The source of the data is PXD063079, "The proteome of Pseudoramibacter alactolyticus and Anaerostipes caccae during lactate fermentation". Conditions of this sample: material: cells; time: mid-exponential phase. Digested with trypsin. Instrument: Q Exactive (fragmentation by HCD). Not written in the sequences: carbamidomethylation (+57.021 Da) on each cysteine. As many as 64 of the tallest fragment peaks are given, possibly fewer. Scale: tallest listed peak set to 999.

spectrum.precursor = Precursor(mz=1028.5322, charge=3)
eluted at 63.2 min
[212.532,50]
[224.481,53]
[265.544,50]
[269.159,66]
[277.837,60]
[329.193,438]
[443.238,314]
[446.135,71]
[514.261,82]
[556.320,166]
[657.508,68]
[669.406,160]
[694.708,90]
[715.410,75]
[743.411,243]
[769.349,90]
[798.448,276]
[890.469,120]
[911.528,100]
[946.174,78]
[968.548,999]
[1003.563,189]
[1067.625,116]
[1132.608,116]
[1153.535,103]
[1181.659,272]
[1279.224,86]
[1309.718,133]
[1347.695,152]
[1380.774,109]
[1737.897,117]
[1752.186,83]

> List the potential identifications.
* TKDLWVFIETNPDGSAQNVGLELLNPGR (0.99)

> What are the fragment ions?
{"y3": 329.193, "y4": 443.238, "y5": 556.320, "y6": 669.406, "y7": 798.448, "y8": 911.528, "y9": 968.548, "y10": 1067.625, "y11": 1181.659, "y12": 1309.718, "y13": 1380.774, "b6": 743.411, "b7": 890.469, "b8": 1003.563, "b9": 1132.608, "b11": 1347.695, "a6": 715.410}